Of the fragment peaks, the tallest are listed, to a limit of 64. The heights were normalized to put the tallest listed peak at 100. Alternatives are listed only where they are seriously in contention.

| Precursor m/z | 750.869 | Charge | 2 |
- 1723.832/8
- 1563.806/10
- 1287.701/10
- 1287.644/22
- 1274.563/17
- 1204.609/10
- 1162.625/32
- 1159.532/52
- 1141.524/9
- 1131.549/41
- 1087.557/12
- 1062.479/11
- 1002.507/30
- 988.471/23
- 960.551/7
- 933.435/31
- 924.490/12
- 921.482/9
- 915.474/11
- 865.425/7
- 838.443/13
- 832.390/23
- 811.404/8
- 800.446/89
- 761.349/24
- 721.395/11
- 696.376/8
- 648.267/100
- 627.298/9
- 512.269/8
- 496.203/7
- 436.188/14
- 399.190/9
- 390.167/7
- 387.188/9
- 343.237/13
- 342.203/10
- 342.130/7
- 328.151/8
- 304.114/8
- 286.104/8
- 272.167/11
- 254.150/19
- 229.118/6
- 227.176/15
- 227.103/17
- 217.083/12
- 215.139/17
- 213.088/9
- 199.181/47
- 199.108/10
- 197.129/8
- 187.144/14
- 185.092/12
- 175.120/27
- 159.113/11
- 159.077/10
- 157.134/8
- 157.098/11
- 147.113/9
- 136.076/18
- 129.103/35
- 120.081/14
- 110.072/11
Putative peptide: LIDPETALPDC[+57.0215]EK - 0.99
Modified residues: carbamidomethylation on C11
Chemical formula: C64H105N15O24S
Bond coverage: 9 of 12
Protein: Enhanced intracellular survival protein (eis4, A0ABY3Z7N5)
Protein positions: 159-171
Protein's organism: Streptomyces rimosus
Precursor neutral mass: 1499.723 Da
Order not fixed by the main ion series: P9-D10, C11-E12
Marked peaks:
129.103  y_1-H2O
147.113  y_1
199.181  a_2
227.176  b_2
328.151  int. PET
342.130  int. DPE
342.203  b_3
399.190  int. PETA
436.188  y_3
512.269  int. PETAL
648.267  y_5
761.349  y_6
832.390  y_7
933.435  y_8
1062.479  y_9
1141.524  y_10-H2O
1159.532  y_10
1274.563  y_11

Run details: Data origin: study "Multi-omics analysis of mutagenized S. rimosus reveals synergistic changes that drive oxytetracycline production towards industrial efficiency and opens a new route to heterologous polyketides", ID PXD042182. Sample organism: Streptomyces rimosus subsp. rimosus. Sample conditions: material: cells. Protein digestion was performed with trypsin. Instrument used: Q Exactive HF. These are deconvoluted peaks, so an ion of higher charge, the precursor included, can appear at its 1+ m/z.